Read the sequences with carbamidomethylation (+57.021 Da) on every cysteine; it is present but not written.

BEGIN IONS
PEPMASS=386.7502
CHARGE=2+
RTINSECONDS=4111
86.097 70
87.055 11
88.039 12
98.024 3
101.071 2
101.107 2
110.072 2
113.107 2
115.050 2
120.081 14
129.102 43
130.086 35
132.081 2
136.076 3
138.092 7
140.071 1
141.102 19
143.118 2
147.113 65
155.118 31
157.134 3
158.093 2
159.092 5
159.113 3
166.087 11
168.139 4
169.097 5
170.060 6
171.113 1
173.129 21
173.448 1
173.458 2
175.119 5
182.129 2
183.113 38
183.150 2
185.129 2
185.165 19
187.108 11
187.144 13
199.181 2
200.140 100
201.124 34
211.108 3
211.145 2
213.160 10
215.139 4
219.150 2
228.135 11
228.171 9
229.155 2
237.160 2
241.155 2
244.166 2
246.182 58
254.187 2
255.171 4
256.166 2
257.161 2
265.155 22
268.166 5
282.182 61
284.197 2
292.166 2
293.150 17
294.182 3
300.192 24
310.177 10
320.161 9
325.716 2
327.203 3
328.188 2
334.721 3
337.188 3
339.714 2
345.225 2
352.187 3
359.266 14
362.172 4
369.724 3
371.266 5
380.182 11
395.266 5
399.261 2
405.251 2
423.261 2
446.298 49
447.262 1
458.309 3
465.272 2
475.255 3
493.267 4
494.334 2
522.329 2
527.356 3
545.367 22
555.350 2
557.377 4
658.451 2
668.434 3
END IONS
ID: NLVSLVK
How sure: very strong, 99%
Mods: none; Molecular formula: C35H65N9O10; Explained intensity: 70%; Cleavages seen: 6 of 6; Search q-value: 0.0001; Source protein: Bifunctional adenosylcobalamin biosynthesis protein CobU (HMPREF0397_1589, D5REF4); Measured neutral mass: 771.486 Da; Order not shown by the fragments: none
Identified fragments: 86.097 imm L/I, 87.055 a1, 101.107 imm K, 129.102 y1-H2O, 130.086 y1-NH3, 147.113 y1, 159.113 VS-CO internal, 169.097 VS-H2O internal, 173.129 SL-CO internal, 183.113 SL-H2O internal, 185.165 LV-CO internal, 187.108 VS internal, 200.140 a2, 201.124 SL internal, 211.108 b2-NH3, 213.160 LV internal, 215.139 y4-NH3^2+, 228.135 b2, 228.171 y2-H2O, 229.155 y2-NH3, 246.182 y2, 282.182 LVS-H2O internal, 300.192 LVS internal, 310.177 b3-NH3, 327.203 b3, 359.266 y3, 399.261 VSLV internal, 446.298 y4, 527.356 y5-H2O, 545.367 y5, 658.451 y6

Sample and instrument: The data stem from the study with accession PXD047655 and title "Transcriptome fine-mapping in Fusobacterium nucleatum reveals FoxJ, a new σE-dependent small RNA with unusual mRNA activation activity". In terms of species, the sample is from Fusobacterium nucleatum subsp. nucleatum ATCC 23726. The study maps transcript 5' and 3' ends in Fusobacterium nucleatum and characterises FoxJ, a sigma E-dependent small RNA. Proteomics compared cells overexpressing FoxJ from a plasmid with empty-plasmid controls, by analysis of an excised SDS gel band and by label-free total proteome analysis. The proteins were cleaved with trypsin. Fragment spectra were generated by HCD and measured on Orbitrap Fusion.